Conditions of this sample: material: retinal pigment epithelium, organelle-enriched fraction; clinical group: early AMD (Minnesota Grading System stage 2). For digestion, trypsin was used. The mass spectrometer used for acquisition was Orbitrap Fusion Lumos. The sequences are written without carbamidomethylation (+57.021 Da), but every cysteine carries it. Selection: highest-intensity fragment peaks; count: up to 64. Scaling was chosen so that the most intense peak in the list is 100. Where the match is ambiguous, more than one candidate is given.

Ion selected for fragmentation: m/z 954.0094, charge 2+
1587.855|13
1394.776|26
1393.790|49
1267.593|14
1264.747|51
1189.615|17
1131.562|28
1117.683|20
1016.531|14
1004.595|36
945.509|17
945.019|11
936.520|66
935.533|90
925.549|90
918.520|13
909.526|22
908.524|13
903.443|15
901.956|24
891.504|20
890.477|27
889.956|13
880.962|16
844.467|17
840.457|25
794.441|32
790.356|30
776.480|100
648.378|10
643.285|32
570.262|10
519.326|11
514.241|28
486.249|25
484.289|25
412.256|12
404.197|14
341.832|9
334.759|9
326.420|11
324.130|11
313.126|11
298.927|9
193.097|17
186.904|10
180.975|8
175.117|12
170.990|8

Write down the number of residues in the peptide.
16 residues.

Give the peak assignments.
y4 519.326; y6 776.480; y7 891.504; y8 1004.595; y9 1117.683; y10 1264.747; y11 1393.790; y13 1587.855; y13 2+ 794.441; b5 514.241; b6 643.285; b7 790.356; b8 903.443; b9 1016.531; b10 1131.562; b15 2+ 880.962; a2 193.097; a5 486.249; prec-H2O 2+ 945.019; prec-NH3 2+ 945.509; int GHE 324.130

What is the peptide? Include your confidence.
GYVGHEFILDTRPFKK
Match confidence: 0.99
Lower-ranked matches: none in contention

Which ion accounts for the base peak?
Identity of m/z 776.480: y6 - the last 6 residues (TRPFKK), charge 1+.

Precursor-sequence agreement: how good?
The calculated value is m/z 954.0123, and the resulting error is -3.1 ppm.

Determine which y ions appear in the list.
y4, y6, y7, y8, y9, y10, y11 and y13.

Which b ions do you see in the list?
b5, b6, b7, b8, b9, b10 and b15.